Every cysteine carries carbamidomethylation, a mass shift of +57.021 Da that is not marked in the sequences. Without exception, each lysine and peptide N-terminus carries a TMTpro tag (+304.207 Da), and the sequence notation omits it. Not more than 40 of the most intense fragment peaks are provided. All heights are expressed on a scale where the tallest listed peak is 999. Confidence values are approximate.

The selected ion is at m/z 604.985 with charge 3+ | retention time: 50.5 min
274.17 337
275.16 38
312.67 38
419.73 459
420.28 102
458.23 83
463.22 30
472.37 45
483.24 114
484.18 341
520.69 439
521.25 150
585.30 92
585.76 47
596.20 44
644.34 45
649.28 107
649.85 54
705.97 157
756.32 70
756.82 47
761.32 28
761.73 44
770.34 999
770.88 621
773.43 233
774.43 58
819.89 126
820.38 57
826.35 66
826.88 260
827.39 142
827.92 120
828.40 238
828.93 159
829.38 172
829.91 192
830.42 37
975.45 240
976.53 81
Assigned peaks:
b10^2: 770.34
b4^2: 419.73
b6^2: 520.69
y2: 274.17
y8: 975.45
y6: 773.43
b9^2: 705.97
b11^2: 819.89
b8^2: 649.28
b7^2: 585.30
y8 iso1: 976.53
y6-17: 756.32
y6 iso1: 774.43
y5: 644.34
b2^2: 312.67
b5^2: 463.22
Peptide matches:
* YRVDSDEQIEVR, probability 99%
PTMs: only the fixed ones
Molecular formula: C71[13C]7H126N20[15N]2O27
Cleavages seen: 9 of 11
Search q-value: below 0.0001
Organism: Streptomyces formicae
Neutral mass: 1811.933 Da

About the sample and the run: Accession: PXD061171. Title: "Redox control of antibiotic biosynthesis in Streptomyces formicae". The material is from Streptomyces formicae. Sample details: material: whole-cell biomass; medium: SFM agar; time: 5 days growth. Proteolysis: trypsin. Recorded with CID fragmentation (instrument: Orbitrap Eclipse). Fragments were measured at unit resolution, so match them within 0.5 m/z.